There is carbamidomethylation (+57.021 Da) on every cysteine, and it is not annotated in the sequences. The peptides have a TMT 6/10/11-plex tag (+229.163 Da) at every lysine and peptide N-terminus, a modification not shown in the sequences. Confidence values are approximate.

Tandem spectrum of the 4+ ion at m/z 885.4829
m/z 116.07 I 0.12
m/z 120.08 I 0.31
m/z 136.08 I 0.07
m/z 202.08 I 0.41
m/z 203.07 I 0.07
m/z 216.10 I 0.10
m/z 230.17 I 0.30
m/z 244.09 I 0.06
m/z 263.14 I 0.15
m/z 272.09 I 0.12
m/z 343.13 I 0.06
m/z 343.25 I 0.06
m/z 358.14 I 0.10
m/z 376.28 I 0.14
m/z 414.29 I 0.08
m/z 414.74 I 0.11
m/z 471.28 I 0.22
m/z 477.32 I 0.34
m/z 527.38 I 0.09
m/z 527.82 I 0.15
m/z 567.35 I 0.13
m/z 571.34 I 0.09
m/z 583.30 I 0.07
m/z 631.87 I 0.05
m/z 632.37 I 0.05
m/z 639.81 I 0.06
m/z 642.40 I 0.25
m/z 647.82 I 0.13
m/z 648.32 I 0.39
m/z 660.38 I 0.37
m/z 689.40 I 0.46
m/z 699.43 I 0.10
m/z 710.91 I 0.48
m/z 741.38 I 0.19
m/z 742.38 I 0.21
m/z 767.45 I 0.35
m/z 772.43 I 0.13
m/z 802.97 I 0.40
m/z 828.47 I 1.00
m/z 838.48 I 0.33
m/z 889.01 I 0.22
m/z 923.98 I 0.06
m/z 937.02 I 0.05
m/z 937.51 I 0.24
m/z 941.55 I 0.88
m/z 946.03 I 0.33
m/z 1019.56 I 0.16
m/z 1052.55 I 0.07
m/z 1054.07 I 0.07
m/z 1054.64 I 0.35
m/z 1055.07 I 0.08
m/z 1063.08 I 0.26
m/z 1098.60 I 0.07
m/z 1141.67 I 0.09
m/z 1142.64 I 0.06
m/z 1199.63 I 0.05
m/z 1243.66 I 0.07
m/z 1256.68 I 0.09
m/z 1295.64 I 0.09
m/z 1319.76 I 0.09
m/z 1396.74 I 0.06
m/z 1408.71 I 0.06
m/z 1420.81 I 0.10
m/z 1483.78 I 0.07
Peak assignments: 376.28 is y1, 477.32 is y2, 689.40 is y4, 567.35 is y6^2, 631.87 is y7^2, 1319.76 is y8, 660.38 is y8^2, 1420.81 is y9, 710.91 is y9^2, 767.45 is y10^2, 802.97 is y11^2, 838.48 is y12^2, 889.01 is y13^2, 946.03 is y14^2, 1019.56 is y15^2, 1063.08 is y16^2, 1098.60 is y17^2, 1199.63 is y19^2, 343.25 is b1, 414.29 is b2, 527.38 is b3, 642.40 is b4, 699.43 is b5, 828.47 is b6, 941.55 is b7, 1141.67 is b9, 1256.68 is b10, 937.02 is y14-H2O^2, 937.51 is y14-NH3^2, 1054.07 is y16-H2O^2, 1396.74 is b12-H2O, 1483.78 is b13-H2O, 203.07 is internal SD, 216.10 is internal NT, 120.08 is immonium F, 230.17 is tag ion, 632.37 is y7^2 iso1
Potential peptides:
  LALDGELLSDSASFNTAALTGESKPDTK (toss-up, 50%)
  LALDGELISDSASFNTAALTGESKPDTK (toss-up, 50%)
Neutral mass: 3537.902 Da

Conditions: The analysed material came from Chryseobacterium sp. P567. Conditions of this sample: strain: WX1; material: cells; time: 24 h; medium: doxycycline degradation medium. Proteins were digested with trypsin. The peptide ions were fragmented by HCD; the mass spectrometer was Orbitrap Exploris 480.